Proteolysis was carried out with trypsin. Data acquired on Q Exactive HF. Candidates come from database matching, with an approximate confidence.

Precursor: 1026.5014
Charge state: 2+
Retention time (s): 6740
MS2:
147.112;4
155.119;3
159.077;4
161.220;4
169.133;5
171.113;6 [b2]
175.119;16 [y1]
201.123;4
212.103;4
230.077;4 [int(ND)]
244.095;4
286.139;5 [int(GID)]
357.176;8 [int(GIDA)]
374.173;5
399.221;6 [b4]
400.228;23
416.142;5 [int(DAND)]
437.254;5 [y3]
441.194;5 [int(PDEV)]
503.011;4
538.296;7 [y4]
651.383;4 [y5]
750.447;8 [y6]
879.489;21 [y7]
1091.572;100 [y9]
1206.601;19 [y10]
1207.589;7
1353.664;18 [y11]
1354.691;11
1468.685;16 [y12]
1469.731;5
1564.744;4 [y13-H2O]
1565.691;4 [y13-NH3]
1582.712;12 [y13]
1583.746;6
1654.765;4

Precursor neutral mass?
In daltons, 2050.988, from (m/z − 1.00728) × 2.

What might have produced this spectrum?
LGIDANDFDPDEVITYVR (0.99)